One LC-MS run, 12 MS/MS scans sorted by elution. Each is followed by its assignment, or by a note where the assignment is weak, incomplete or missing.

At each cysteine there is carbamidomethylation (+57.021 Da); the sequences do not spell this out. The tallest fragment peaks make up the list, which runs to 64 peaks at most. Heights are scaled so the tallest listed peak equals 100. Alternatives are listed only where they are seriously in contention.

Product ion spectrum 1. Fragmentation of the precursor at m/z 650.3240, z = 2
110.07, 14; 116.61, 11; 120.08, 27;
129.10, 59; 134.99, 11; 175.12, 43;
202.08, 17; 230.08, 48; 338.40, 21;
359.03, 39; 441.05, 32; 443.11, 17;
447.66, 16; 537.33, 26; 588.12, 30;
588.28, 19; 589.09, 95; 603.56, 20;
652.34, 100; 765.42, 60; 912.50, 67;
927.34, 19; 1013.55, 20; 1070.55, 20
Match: NDGTFIGYKER
Conf.: confident
Not ruled out: nothing close
Modified residues: none
Protein match: RAC-alpha serine/threonine-protein kinase (AKT1, P31749)
Fragment ions:
120.08,Imm-F
175.12,y1
202.08,a2
230.08,b2
652.34,y5
765.42,y6
912.50,y7
1013.55,y8
1070.55,y9

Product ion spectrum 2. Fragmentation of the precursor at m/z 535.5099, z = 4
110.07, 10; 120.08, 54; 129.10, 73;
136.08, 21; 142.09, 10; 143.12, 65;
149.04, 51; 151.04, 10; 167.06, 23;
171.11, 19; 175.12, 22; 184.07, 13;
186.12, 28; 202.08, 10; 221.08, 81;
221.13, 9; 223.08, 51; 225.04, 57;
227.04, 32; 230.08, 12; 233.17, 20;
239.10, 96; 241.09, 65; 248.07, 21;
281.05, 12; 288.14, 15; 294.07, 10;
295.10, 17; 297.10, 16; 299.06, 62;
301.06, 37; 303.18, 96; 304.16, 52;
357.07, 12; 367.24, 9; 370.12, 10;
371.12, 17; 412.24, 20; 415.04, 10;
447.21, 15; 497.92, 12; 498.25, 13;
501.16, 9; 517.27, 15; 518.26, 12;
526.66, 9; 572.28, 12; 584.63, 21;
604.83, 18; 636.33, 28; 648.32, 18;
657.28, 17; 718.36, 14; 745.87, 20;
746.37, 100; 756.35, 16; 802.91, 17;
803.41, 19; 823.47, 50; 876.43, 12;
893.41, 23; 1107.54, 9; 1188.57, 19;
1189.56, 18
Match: NDGTFIGYKERPQ[+0.9840]DVDQR
Conf.: tentative
Not ruled out: NDGTFIGYKERPQDVDQ[+0.9840]R (tentative)
Protein match: RAC-alpha serine/threonine-protein kinase (AKT1, P31749)
Fragment ions (top candidate):
120.08,Imm-F
136.08,Imm-Y
175.12,y1
202.08,a2
230.08,b2
303.18,y2
371.12,b4-NH3
497.92,y12^3+
498.25,y12^3+ iso1
517.27,y4
572.28,y9^2+
584.63,y14^3+
636.33,y10^2+
746.37,y12^2+
802.91,y13^2+
803.41,y13^2+ iso1
876.43,y14^2+

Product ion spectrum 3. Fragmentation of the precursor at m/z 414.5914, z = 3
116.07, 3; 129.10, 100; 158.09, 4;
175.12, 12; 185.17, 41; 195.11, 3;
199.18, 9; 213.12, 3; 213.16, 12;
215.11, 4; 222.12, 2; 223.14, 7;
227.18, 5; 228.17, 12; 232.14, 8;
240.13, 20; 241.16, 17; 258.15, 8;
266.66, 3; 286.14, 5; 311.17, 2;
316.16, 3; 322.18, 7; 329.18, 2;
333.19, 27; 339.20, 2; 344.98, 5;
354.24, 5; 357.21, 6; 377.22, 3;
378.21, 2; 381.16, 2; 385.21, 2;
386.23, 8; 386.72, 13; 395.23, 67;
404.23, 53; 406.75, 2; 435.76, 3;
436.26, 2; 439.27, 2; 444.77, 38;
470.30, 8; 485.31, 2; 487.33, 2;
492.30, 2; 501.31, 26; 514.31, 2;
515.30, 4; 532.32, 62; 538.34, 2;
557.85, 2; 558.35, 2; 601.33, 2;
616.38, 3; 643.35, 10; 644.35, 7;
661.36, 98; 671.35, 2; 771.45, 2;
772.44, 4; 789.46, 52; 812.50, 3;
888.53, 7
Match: [+27.9949]-VILVKEKATGR
Conf.: fairly confident
Not ruled out: nothing close
Modified residues: formylation on the N-terminus
Protein match: RAC-alpha serine/threonine-protein kinase (AKT1, P31749)
Fragment ions:
158.09,y1-NH3
175.12,y1
199.18,internal IL-CO
213.16,a2
215.11,y2-NH3
223.14,b2-H2O
227.18,internal IL
228.17,internal VK
232.14,y2
240.13,internal KE-H2O
241.16,b2
258.15,internal KE
266.66,y5^2+
311.17,internal EKA-H2O
316.16,y3-NH3
322.18,y6-H2O^2+
329.18,internal EKA
333.19,y3
339.20,internal VKE-H2O
354.24,b3
357.21,internal VKE
386.72,y7-NH3^2+
395.23,y7^2+
404.23,y4
435.76,y8-H2O^2+
436.26,y8-NH3^2+
444.77,y8^2+
470.30,internal LVKE
485.31,internal VKEK
492.30,y9-H2O^2+
501.31,y9^2+
514.31,y5-H2O
515.30,y5-NH3
532.32,y5
557.85,y10^2+
643.35,y6-H2O
661.36,y6
771.45,y7-H2O
772.44,y7-NH3
789.46,y7
888.53,y8

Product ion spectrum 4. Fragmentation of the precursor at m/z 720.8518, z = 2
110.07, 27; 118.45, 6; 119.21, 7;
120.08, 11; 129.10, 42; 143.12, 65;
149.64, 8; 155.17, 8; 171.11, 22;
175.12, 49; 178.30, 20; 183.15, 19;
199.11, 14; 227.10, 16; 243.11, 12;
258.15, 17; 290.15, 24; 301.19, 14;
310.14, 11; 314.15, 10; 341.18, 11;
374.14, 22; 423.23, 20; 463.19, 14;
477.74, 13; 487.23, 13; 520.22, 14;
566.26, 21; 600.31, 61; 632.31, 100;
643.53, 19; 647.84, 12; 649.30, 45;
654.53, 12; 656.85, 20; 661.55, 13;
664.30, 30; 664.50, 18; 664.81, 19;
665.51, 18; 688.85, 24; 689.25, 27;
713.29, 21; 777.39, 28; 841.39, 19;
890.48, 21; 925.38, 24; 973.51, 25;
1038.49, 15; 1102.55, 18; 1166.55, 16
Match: LPEM[+15.9949]LKM[+15.9949]FEDR
Conf.: leaning
Not ruled out: nothing close
Fragment ions:
120.08,Imm-F
175.12,y1
183.15,a2
290.15,y2
374.14,internal PEM[+15.9949]
423.23,b4-CH4SO
477.74,y7^2+
487.23,b4
566.26,y4
600.31,b5
632.31,y10-CH4SO^2+
649.30,y5-CH4SO
664.30,y10^2+
688.85,p-CH4SO^2+
713.29,y5
777.39,y6-CH4SO
841.39,y6
890.48,y7-CH4SO
1166.55,y9-CH4SO

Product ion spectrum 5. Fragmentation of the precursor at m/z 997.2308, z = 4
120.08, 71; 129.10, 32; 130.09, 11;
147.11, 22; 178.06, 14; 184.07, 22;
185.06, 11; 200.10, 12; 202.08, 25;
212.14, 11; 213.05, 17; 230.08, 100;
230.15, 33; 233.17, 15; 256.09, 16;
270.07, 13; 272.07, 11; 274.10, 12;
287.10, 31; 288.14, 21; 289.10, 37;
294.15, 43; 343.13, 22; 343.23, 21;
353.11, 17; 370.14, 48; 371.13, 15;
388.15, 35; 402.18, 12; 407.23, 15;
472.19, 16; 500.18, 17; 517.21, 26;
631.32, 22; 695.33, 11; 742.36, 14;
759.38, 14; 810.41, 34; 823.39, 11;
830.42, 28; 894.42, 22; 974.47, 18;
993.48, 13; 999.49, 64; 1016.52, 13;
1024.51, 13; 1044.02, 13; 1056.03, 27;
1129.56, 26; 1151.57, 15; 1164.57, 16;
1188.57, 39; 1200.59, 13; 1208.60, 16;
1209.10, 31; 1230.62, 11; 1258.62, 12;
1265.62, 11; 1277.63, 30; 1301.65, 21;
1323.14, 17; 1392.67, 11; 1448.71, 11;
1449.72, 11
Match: NDGTFIGYKERPQDVDQREAPLN[+0.9840]NFSVAQCQLM[+15.9949]K
Conf.: tentative
Not ruled out: NDGTFIGYKERPQDVDQREAPLNN[+0.9840]FSVAQCQLM[+15.9949]K (doubtful); NDGTFIGYKERPQDVDQREAPLNNFSVAQCQLM[+15.9949]K isolated at M+1 (doubtful)
Fragment ions (top candidate):
120.08,Imm-F
129.10,y1-H2O
130.09,y1-NH3
147.11,y1
200.10,internal AQ
202.08,a2
213.05,b2-NH3
230.08,b2
230.15,y2-CH4SO
256.09,internal DGT-H2O
270.07,b3-NH3
274.10,internal DGT
287.10,b3
289.10,internal QC
294.15,y2
343.23,y3-CH4SO
370.14,b4-H2O
388.15,b4
402.18,internal CQL
407.23,y3
517.21,b5-H2O
631.32,y5-CH4SO
695.33,y5
759.38,y6-CH4SO
823.39,y6
830.42,y7-CH4SO
894.42,y7
993.48,y8
1016.52,y9-CH4SO
1151.57,b20-H2O^2+
1209.10,b21^2+
1265.62,b22^2+
1277.63,y11-CH4SO
1323.14,b23^2+
1392.67,y12-CH4SO

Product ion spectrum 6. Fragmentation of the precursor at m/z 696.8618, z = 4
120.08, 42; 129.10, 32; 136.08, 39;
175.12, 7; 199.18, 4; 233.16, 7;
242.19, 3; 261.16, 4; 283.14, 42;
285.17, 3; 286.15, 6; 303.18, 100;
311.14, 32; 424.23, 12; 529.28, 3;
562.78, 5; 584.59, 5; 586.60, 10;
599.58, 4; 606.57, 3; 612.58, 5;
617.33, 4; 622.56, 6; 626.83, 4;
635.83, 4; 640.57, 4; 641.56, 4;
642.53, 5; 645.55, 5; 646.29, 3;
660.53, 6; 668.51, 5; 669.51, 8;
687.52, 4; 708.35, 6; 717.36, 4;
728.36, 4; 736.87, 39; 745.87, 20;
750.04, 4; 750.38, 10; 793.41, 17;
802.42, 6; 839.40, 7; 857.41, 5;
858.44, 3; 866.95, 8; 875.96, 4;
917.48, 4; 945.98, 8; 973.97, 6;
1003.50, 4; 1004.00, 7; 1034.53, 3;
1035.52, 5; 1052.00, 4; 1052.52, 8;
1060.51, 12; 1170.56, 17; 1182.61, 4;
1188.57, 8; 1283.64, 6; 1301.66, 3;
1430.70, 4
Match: no peptide assigned

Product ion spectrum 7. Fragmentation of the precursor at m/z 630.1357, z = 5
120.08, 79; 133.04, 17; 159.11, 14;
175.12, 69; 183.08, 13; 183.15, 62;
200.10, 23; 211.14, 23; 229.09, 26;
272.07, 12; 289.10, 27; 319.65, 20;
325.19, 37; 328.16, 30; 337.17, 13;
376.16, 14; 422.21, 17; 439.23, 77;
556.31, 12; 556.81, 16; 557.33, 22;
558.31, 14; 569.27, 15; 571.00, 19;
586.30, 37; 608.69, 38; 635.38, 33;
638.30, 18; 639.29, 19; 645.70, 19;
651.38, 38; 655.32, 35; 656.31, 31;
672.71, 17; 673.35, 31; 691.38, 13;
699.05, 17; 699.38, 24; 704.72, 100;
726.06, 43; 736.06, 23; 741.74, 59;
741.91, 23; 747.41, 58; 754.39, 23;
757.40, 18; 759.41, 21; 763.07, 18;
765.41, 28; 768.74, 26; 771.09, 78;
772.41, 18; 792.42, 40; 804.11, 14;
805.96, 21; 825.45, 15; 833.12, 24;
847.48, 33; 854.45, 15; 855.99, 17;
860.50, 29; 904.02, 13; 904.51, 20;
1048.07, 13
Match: PLNNFSVAQCQLM[+15.9949]KTERPRPNTFIIR
Conf.: confident
Not ruled out: nothing close
Modified residues: oxidation on M13
Protein match: RAC-alpha serine/threonine-protein kinase (AKT1, P31749)
Fragment ions:
120.08,Imm-F
133.04,Imm-C(cam)
175.12,y1
183.15,a2
200.10,internal AQ
211.14,b2
229.09,internal NN
289.10,internal QC
325.19,b3
376.16,internal NNF
422.21,b4-NH3
439.23,b4
557.33,y9^2+
569.27,b5-NH3
586.30,b5
635.38,y10^2+
655.32,b6-H2O
672.71,y16^3+
691.38,y11-NH3^2+
726.06,y17^3+
741.91,y12-NH3^2+
754.39,b7-H2O
768.74,y18^3+
792.42,y19^3+
805.96,y13-NH3^2+
825.45,y20^3+
854.45,y21^3+
860.50,y7

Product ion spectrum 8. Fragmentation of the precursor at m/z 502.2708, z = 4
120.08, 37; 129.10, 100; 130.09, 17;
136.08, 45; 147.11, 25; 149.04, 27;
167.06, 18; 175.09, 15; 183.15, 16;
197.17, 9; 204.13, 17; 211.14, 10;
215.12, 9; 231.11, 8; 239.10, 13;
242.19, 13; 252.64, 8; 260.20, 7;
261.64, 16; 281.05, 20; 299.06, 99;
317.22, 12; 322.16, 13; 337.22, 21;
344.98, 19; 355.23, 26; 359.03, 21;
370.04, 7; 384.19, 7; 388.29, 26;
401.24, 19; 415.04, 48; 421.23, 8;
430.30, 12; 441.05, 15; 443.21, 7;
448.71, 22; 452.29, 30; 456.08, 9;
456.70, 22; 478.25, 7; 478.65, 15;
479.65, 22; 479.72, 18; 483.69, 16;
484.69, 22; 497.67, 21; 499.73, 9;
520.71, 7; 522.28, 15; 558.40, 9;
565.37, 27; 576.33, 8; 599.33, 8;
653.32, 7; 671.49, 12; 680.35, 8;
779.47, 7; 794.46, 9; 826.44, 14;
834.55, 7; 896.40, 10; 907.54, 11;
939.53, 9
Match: [+27.9949]-HRVTMNEFEYLKLLGK
Conf.: leaning
Not ruled out: nothing close
Fragment ions:
120.08,Imm-F
129.10,y1-H2O
130.09,y1-NH3
136.08,Imm-Y
147.11,y1
204.13,y2
252.64,b4-H2O^2+
261.64,b4^2+
317.22,y3
322.16,b2
384.19,b6^2+
421.23,b3
430.30,y4
448.71,b7^2+
522.28,b4
558.40,y5
653.32,b5
671.49,y6
834.55,y7
896.40,b7

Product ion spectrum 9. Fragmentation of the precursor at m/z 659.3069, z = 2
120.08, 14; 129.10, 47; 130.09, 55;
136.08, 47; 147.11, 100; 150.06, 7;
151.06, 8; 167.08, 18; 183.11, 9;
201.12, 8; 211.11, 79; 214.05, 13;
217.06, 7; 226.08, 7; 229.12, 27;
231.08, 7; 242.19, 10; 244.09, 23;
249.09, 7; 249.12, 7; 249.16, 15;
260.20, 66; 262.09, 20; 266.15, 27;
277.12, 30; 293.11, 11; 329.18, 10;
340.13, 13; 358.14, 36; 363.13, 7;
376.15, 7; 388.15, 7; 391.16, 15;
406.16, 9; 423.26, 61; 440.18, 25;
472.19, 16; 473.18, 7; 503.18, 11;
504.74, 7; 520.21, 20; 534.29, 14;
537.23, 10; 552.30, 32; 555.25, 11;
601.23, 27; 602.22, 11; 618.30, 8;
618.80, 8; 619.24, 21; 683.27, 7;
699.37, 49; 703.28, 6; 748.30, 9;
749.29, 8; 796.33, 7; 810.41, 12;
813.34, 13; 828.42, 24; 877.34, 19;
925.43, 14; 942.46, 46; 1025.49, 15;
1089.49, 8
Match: [+27.9949]-VTM[+15.9949]NEFEYLK
Conf.: fairly confident
Not ruled out: nothing close
Modified residues: formylation on the N-terminus and oxidation on M3
Protein match: RAC-alpha serine/threonine-protein kinase (AKT1, P31749)
Fragment ions:
120.08,Imm-F
129.10,y1-H2O
130.09,y1-NH3
136.08,Imm-Y
147.11,y1
201.12,a2
211.11,b2-H2O
226.08,internal NE-H2O
229.12,b2
231.08,internal TM[+15.9949]-H2O
242.19,y2-H2O
244.09,internal NE
249.09,internal TM[+15.9949]
249.12,internal EF-CO
260.20,y2
262.09,internal M[+15.9949]N
277.12,internal EF
293.11,internal EY
358.14,b3-H2O
363.13,internal TM[+15.9949]N
376.15,b3
388.15,internal EFE-H2O
391.16,internal NEF
406.16,internal EFE
423.26,y3
440.18,internal FEY
472.19,b4-H2O
520.21,internal NEFE
534.29,y4-H2O
552.30,y4
555.25,b5-CH4SO
601.23,b5-H2O
619.24,b5
699.37,y5
748.30,b6-H2O
749.29,b6-NH3
810.41,y6-H2O
828.42,y6
877.34,b7-H2O
925.43,y7-NH3
942.46,y7
1025.49,y8-CH4SO
1089.49,y8

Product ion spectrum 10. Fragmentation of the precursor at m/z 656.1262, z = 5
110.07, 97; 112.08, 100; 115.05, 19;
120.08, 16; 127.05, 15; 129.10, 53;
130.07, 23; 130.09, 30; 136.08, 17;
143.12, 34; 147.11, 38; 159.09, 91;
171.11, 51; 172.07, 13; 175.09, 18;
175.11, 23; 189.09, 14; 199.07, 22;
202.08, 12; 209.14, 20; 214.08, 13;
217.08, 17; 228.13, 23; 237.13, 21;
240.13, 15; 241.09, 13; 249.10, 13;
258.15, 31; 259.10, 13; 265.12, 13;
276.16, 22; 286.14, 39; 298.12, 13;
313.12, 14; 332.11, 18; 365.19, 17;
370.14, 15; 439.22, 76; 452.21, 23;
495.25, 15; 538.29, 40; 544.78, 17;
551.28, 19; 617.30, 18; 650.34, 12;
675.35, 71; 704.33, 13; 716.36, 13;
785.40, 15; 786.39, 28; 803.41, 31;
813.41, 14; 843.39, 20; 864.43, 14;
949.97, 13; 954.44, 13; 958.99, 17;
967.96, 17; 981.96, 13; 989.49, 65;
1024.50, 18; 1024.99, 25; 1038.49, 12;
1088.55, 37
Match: LGGGSEDAK[+27.9949]EIM[+15.9949]QHRFFAGIVWQHVYEK
Conf.: doubtful
Not ruled out: [+27.9949]-LGGGSEDAKEIM[+15.9949]QHRFFAGIVWQHVYEK (doubtful); LGGGS[+27.9949]EDAKEIM[+15.9949]QHRFFAGIVWQHVYEK (doubtful)
Fragment ions (top candidate):
110.07,Imm-H
115.05,internal GG
120.08,Imm-F
129.10,y1-H2O
130.09,y1-NH3
136.08,Imm-Y
143.12,a2
147.11,y1
159.09,Imm-W
171.11,b2
172.07,internal GGG
189.09,internal SE-CO
199.07,internal SE-H2O
202.08,internal GGS
209.14,internal HV-CO
217.08,internal SE
228.13,b3
237.13,internal HV
258.15,y2-H2O
259.10,internal GGGS
276.16,y2
286.14,internal K[+27.9949]E
332.11,internal SED
365.19,internal QHV
439.22,y3
452.21,internal WQH
495.25,y7^2+
538.29,y4
544.78,y8^2+
551.28,internal VWQH
675.35,y5
785.40,y6-H2O
786.39,y6-NH3
803.41,y6
843.39,b9
989.49,y7
1038.49,b19^2+
1088.55,y8

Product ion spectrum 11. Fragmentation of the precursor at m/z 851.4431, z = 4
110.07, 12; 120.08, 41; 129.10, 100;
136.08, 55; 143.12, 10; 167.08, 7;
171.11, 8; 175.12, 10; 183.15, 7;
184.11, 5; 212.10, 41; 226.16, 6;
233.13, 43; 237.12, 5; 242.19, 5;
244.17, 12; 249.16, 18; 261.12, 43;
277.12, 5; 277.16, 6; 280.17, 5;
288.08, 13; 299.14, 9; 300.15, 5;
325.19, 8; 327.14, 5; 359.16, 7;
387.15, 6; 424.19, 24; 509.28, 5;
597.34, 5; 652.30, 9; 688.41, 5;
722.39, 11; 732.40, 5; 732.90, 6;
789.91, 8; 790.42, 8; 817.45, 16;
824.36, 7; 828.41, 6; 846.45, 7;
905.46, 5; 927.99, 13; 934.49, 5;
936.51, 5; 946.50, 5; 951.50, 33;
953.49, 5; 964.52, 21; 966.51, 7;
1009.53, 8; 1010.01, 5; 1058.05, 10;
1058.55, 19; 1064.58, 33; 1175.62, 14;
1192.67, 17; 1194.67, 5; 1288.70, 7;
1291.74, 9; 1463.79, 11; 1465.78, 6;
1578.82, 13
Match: KFELGLEFPNLPYYIDGDVKLTQSM[+31.9898]AIIR
Conf.: fairly confident
Not ruled out: nothing close
Modified residues: dioxidation on M25
Protein match: Glutathione S-transferase class-mu 26 kDa isozyme (P08515)
Fragment ions:
120.08,Imm-F
136.08,Imm-Y
143.12,internal LG-CO
171.11,internal LG
175.12,y1
184.11,internal PN-CO
212.10,internal PN
233.13,internal PY-CO
242.19,internal KL
249.16,internal YI-CO
261.12,internal PY
277.12,internal FE
277.16,internal YI
288.08,internal DGD
299.14,internal YY-CO
300.15,internal ELG
325.19,internal PNL
327.14,internal YY
387.15,internal DGDV
424.19,internal PYY
652.30,internal PYYID
688.41,b6
722.39,y6
732.40,y13^2+
732.90,y13^2+ iso1
789.91,y14^2+
790.42,y14^2+ iso1
817.45,b7
846.45,y15^2+
927.99,y16^2+
946.50,b8-H2O
951.50,y8
964.52,b8
1009.53,y17^2+
1058.05,y18^2+
1058.55,y18^2+ iso1
1064.58,y9
1175.62,b10
1192.67,y10
1288.70,b11
1291.74,y11
1463.79,y13
1578.82,y14

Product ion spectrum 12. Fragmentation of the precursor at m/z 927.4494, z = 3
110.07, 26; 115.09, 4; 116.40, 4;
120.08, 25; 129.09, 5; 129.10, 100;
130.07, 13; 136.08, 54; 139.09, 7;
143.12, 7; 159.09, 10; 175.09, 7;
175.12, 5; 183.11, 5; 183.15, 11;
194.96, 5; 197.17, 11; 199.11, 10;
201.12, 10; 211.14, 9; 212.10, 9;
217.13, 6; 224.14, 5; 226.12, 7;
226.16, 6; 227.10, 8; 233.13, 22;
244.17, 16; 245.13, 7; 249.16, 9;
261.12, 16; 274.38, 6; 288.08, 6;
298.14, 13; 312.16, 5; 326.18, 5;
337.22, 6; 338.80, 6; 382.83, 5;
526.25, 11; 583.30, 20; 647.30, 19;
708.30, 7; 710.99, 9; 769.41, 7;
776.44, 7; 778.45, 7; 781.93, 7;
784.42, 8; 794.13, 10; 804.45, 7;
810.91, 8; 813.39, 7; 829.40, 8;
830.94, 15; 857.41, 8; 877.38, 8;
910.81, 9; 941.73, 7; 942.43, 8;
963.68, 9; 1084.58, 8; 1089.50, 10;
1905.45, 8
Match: LDPAEPFAGLASSALSVFETEPGGGGM[+15.9949]R isolated at M+1
Conf.: tentative
Not ruled out: LDPAEPFAGLASSALSVFETEP[+15.9949]GGGGMR isolated at M+1 (doubtful)
Fragment ions (top candidate):
120.08,Imm-F
175.12,y1
201.12,a2
326.18,b3
526.25,b5
583.30,y7-CH4SO
647.30,y7
877.38,y9
942.43,y10-CH4SO
1089.50,y11-CH4SO

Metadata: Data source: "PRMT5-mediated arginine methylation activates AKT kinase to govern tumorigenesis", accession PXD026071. The sample under study is from Homo sapiens. The study asks whether arginine methylation directly regulates AKT kinase activity and identifies PRMT5-mediated symmetric dimethylation of AKT1 at R391. For mass spectrometry, HA-AKT1 was expressed in HEK293T cells, immunoprecipitated, gel-purified and digested to map the methylation site. Sample conditions: strain: HEK293T; material: cells; genotype: HA-AKT1 overexpression; time: 48 h post transfection; extract: HA immunoprecipitation, AKT1 gel band. Protease used: trypsin. The fragmentation method was HCD, and the measurements were made on Orbitrap Fusion Lumos.